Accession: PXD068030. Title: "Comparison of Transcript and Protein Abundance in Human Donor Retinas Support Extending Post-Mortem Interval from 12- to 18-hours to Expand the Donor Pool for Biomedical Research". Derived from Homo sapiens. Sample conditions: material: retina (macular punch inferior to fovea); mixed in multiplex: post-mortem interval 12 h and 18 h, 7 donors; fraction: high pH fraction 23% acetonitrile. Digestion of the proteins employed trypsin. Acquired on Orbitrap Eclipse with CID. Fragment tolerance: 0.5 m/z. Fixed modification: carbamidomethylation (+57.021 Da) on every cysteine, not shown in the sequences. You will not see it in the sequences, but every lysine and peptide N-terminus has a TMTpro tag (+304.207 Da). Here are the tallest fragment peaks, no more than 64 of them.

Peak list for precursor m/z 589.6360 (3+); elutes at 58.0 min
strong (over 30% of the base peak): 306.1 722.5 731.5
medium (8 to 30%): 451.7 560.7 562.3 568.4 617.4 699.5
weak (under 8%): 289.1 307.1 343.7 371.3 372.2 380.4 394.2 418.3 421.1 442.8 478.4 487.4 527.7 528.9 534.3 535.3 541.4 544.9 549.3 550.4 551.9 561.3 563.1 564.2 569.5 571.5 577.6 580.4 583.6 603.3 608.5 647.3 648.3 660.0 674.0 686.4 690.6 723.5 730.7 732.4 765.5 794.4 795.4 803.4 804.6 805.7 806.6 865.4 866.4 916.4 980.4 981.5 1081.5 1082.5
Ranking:
1. IMHTDAM[Oxidation]IIDMR (99%)
Theoretical neutral mass: 1765.8850 Da
Mass error: +0.7 ppm
Intensity explained: 68%
Source protein: Retinol-binding protein 3 (RBP3, P10745)
Position in protein: 1071-1082
Measured neutral mass: 1765.886 Da
Order taken from the database: I1-M2, M11-R12
Matched peaks: 731.5: b10++, 722.5: b10-H2O++, 306.1: y2+, 560.7: b7++, 451.7: b5++, 617.4: b8++, 549.3: b2+, 487.4: b6++, 394.2: b4++, 674.0: b9++, 686.4: b3+, 534.3: y4+, 980.4: y8+, 647.3: y5+, 794.4: y6+, 865.4: y7+, 343.7: b3++, 1081.5: y9+, 541.4: y9++, 981.5: y8+ M+1, 795.4: y6+ M+1, 1082.5: y9+ M+1, 550.4: b2+ M+1, 866.4: y7+ M+1, 535.3: y4+ M+1, 648.3: y5+ M+1